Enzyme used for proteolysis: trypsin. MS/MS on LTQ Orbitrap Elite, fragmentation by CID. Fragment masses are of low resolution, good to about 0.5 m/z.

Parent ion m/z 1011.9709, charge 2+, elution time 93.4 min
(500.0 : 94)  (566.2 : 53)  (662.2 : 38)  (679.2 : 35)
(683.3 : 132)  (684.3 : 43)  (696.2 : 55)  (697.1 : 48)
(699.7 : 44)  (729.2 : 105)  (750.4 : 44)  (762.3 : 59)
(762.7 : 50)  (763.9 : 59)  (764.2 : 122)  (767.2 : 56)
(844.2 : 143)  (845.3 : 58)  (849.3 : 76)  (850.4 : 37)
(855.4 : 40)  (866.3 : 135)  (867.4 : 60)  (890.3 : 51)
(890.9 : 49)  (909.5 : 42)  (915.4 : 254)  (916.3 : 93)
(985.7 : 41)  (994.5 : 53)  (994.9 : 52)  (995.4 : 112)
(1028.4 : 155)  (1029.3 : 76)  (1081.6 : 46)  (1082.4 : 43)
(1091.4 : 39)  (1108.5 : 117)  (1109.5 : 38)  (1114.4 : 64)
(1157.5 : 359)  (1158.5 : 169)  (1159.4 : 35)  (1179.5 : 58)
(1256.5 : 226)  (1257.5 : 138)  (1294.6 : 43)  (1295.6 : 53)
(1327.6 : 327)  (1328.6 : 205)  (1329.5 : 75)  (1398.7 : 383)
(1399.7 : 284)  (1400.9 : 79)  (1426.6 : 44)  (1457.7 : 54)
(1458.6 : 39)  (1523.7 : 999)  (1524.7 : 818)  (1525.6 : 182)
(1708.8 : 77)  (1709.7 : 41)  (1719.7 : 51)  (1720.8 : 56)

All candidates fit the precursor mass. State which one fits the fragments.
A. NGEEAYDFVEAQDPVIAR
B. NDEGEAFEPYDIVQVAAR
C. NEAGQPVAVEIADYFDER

(C)

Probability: 0.99
Identified fragments:
566.2,y4
729.2,y5
844.2,y6
915.4,y7
1028.4,y8
1157.5,y9
1256.5,y10
1327.6,y11
1426.6,y12
1523.7,y13
762.3,y13++
1708.8,y15
890.3,y16++
500.0,b5
696.2,b7
767.2,b8
866.3,b9
995.4,b10
1108.5,b11
1179.5,b12
1294.6,b13
1457.7,b14
1719.7,b16
679.2,b7-NH3
750.4,b8-NH3
849.3,b9-NH3
1091.4,b11-NH3
845.3,y6 isotope
850.4,b9-NH3 isotope
867.4,b9 isotope
916.3,y7 isotope
1029.3,y8 isotope
1109.5,b11 isotope
1158.5,y9 isotope
1257.5,y10 isotope
1328.6,y11 isotope
1458.6,b14 isotope
1524.7,y13 isotope
1709.7,y15 isotope
1720.8,b16 isotope